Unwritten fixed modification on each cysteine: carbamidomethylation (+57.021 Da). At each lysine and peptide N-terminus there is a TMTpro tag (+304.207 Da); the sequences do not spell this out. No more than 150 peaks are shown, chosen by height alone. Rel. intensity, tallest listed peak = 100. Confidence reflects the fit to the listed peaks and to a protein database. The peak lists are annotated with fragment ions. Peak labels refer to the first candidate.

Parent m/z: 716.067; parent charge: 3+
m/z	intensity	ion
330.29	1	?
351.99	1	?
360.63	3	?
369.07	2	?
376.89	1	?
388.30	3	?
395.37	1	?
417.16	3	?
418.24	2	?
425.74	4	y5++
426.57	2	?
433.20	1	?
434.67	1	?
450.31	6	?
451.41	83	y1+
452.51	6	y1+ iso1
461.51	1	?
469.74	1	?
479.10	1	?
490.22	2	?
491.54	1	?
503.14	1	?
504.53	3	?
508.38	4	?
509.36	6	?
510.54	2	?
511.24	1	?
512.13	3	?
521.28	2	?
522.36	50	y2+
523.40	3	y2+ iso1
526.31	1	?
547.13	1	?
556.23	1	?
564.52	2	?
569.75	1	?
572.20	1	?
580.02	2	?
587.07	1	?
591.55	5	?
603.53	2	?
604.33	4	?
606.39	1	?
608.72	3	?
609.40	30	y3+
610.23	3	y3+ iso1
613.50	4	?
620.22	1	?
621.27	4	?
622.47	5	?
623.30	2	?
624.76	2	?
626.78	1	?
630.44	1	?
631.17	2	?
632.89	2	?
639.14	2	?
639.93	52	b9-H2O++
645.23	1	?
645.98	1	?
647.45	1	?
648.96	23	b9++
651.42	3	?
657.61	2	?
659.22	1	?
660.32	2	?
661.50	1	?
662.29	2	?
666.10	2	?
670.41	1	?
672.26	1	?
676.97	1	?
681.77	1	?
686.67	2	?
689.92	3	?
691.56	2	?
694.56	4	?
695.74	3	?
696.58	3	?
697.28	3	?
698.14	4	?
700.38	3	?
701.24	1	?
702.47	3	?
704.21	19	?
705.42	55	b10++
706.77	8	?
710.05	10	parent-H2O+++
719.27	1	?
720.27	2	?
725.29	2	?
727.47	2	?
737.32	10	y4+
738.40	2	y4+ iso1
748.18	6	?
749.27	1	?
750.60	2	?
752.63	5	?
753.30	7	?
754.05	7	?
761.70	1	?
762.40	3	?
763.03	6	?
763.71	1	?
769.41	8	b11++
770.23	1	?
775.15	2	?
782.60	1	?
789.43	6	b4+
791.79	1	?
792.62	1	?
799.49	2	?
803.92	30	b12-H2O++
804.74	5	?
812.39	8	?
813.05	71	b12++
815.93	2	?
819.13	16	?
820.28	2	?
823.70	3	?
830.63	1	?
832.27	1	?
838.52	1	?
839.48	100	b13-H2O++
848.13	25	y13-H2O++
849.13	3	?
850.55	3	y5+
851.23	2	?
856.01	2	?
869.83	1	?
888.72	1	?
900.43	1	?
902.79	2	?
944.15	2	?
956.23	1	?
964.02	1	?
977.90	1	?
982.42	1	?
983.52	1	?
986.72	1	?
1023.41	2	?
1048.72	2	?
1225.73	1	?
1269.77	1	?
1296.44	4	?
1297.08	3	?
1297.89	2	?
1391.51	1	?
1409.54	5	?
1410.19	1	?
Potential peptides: {"ELLESFDSALQSAK": "99%"}
PTMs: only the fixed ones | Formula: C83[13C]14H158N18[15N]4O31 | Explained intensity: 64% | Bond coverage: 6 of 13 | Neutral mass: 2145.179 Da

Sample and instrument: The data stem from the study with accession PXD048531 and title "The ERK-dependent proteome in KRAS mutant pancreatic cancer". Species: Homo sapiens. The sample: material: cultured cells; health: pancreatic ductal adenocarcinoma (KRAS mutant); extract: total peptides (global proteome); multiplexed conditions: SCH772984 1 uM vs vehicle (DMSO), 1 h and 24 h; fraction: 8. Proteolysis was carried out with trypsin. Instrument: Orbitrap Fusion Lumos (fragmentation by CID). Fragment masses are of low resolution, good to about 0.5 m/z.